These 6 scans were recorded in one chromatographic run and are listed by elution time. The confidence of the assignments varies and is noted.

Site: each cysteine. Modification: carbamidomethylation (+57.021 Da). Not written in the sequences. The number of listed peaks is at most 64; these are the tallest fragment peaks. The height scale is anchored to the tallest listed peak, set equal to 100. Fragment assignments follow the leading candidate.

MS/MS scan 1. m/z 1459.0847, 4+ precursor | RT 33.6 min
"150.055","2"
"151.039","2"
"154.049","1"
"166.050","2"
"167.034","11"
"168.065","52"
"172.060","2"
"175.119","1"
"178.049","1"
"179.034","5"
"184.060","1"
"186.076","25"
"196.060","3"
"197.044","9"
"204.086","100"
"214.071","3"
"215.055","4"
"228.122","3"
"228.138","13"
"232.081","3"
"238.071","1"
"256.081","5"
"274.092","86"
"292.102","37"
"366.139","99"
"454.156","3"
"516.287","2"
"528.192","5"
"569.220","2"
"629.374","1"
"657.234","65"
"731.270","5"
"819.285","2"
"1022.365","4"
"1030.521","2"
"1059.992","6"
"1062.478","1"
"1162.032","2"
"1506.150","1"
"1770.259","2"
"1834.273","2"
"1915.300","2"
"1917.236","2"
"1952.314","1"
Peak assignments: none
Best candidate: none found

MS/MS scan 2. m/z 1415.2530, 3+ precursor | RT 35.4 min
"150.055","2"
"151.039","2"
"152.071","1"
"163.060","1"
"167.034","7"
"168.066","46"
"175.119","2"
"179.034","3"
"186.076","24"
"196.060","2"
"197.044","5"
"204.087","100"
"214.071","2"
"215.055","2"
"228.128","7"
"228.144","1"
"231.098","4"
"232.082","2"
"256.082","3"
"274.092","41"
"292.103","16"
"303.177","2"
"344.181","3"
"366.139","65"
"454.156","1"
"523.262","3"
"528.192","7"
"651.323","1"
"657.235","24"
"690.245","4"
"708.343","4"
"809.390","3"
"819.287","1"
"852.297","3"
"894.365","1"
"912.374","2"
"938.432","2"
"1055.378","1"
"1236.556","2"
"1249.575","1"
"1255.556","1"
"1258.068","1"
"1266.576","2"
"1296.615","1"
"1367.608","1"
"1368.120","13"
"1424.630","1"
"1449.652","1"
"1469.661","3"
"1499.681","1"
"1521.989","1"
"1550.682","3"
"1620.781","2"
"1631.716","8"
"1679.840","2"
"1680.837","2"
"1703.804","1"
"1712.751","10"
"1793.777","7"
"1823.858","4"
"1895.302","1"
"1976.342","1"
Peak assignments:
175.119	y1
303.177	y2
523.262	y4
651.323	y5
708.343	y6
809.390	y7
938.432	y8
1620.781	y15
231.098	b2
344.181	b3
912.374	b8
1236.556	b12
1367.608	b13
894.365	b8-H2O
168.066	ox HexNAc-2H2O
186.076	ox HexNAc-H2O
204.087	ox HexNAc
274.092	ox NeuAc-H2O
292.103	ox NeuAc
366.139	ox HexHexNAc
528.192	ox Hex2HexNAc
657.235	ox HexHexNAcNeuAc
1266.576	Y0(2+)
1368.120	Y1(2+)
1469.661	Y2(2+)
1550.682	Y3(2+)
1631.716	Y4(2+)
1712.751	Y5(2+)
Best candidate: TELFSSSCPGGIMLN[Glycan:HexNAc3Hex5NeuAc1]ETGQGYQR via the M+1 peak
Match confidence: strong

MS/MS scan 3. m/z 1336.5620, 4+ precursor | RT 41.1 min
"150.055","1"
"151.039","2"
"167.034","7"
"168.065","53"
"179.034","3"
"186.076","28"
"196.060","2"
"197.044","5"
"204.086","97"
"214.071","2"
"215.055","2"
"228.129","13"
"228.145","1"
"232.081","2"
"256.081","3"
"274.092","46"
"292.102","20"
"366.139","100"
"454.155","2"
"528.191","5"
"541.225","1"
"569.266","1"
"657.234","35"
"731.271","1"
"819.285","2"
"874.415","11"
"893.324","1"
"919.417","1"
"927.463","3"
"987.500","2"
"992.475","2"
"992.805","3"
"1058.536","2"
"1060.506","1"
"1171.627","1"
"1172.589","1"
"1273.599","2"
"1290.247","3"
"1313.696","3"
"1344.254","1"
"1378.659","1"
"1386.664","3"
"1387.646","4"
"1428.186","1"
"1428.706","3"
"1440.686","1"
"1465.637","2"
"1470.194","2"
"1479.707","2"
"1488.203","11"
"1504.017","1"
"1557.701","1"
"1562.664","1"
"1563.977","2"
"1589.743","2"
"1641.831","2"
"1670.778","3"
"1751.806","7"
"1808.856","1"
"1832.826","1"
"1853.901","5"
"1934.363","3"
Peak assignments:
569.266	y5
874.415	y8
987.500	y9
1058.536	y10
1171.627	y11
1313.696	y13
1428.706	y14
1641.831	y16
1853.901	y18
927.463	y18(2+)
919.417	b9
168.065	ox HexNAc-2H2O
186.076	ox HexNAc-H2O
204.086	ox HexNAc
274.092	ox NeuAc-H2O
292.102	ox NeuAc
366.139	ox HexHexNAc
528.191	ox Hex2HexNAc
657.234	ox HexHexNAcNeuAc
992.475	Y1(3+)
1386.664	Y0(2+)
1488.203	Y1(2+)
1589.743	Y2(2+)
1670.778	Y3(2+)
1751.806	Y4(2+)
1832.826	Y5(2+)
541.225	internal PDNVD
992.805	Y1(3+)+i
Best candidate: N[Glycan:HexNAc5Hex6NeuAc2]ISDGFDGIPDNVDAALALPAHSYSGR via the M+1 peak
Match confidence: strong

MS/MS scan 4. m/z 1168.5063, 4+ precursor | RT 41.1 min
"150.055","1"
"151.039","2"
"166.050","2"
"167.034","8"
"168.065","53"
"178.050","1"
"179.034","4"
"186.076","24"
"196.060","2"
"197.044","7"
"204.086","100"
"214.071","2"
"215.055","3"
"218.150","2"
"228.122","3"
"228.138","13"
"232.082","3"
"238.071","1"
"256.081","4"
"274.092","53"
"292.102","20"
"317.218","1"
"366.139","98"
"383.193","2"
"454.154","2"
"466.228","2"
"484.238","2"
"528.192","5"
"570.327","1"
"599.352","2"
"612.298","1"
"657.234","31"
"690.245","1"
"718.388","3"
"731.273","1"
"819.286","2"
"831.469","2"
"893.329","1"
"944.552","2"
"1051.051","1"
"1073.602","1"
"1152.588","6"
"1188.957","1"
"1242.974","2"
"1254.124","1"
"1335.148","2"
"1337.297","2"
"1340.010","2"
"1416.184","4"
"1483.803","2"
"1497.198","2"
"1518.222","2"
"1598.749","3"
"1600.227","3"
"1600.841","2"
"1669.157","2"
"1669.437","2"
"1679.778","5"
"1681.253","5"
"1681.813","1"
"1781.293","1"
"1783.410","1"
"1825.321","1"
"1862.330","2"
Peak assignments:
218.150	y2
317.218	y3
718.388	y6
831.469	y7
944.552	y8
1073.602	y9
168.065	ox HexNAc-2H2O
186.076	ox HexNAc-H2O
204.086	ox HexNAc
274.092	ox NeuAc-H2O
292.102	ox NeuAc
366.139	ox HexHexNAc
528.192	ox Hex2HexNAc
657.234	ox HexHexNAcNeuAc
1051.051	Y0(2+)
1152.588	Y1(2+)
1254.124	Y2(2+)
1335.148	Y3(2+)
1416.184	Y4(2+)
1497.198	Y5(2+)
Best candidate: VLSN[Glycan:HexNAc5Hex6NeuAc2]NSDANLELINTWVAK
Match confidence: strong

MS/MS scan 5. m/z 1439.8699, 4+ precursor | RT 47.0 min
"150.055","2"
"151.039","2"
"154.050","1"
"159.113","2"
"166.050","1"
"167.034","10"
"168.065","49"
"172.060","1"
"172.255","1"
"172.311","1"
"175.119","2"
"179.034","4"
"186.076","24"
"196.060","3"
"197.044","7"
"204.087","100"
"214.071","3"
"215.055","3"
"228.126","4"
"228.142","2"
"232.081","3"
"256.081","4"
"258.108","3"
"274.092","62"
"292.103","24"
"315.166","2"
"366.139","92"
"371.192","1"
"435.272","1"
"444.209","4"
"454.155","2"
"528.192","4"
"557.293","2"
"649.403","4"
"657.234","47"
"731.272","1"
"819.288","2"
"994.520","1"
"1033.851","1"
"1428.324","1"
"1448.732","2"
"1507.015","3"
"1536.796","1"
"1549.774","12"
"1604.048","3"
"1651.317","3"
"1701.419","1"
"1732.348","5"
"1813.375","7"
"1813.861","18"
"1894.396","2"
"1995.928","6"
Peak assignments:
175.119	y1
435.272	y3
649.403	y5
994.520	y8
315.166	b3
444.209	b4
557.293	b5
159.113	a2
168.065	ox HexNAc-2H2O
186.076	ox HexNAc-H2O
204.087	ox HexNAc
274.092	ox NeuAc-H2O
292.103	ox NeuAc
366.139	ox HexHexNAc
528.192	ox Hex2HexNAc
657.234	ox HexHexNAcNeuAc
1549.774	Y1(2+)
1651.317	Y2(2+)
1732.348	Y3(2+)
1813.375	Y4(2+)
1894.396	Y5(2+)
258.108	internal QE
371.192	internal QEI
Best candidate: SVQEIQATFFYFTPN[Glycan:HexNAc5Hex6NeuAc3]KTEDTIFLR
Match confidence: strong

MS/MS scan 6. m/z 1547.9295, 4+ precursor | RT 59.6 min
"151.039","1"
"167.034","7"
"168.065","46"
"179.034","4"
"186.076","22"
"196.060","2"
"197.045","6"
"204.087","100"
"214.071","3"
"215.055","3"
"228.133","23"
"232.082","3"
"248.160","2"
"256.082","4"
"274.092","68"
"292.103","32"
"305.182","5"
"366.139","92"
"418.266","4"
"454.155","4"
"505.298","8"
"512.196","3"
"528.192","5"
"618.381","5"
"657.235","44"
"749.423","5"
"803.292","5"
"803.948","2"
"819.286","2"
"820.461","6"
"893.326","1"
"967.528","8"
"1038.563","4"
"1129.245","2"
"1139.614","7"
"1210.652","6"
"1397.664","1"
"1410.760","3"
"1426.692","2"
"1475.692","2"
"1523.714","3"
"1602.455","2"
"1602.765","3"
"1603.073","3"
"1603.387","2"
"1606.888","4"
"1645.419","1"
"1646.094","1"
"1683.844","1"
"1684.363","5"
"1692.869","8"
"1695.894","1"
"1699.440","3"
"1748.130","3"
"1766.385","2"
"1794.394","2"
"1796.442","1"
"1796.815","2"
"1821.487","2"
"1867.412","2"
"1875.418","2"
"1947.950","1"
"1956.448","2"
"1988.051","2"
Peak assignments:
248.160	y2
305.182	y3
418.266	y4
505.298	y5
618.381	y6
749.423	y7
820.461	y8
967.528	y9
1038.563	y10
1139.614	y11
1210.652	y12
1410.760	y14
1606.888	y16
803.948	y16(2+)
1988.051	y19
168.065	ox HexNAc-2H2O
186.076	ox HexNAc-H2O
204.087	ox HexNAc
274.092	ox NeuAc-H2O
292.103	ox NeuAc
366.139	ox HexHexNAc
512.196	ox HexHexNAcFuc
528.192	ox Hex2HexNAc
657.235	ox HexHexNAcNeuAc
1692.869	Y1(2+)
1794.394	Y2(2+)
1875.418	Y3(2+)
1956.448	Y4(2+)
228.133	internal NI
Best candidate: QLAHQSN[Glycan:HexNAc5Hex6Fuc1NeuAc3]STNIFFSPVSIATAFAMLSLGTK
Match confidence: strong

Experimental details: The sample: material: serum. Digestion protease: trypsin. The fragmentation method was HCD.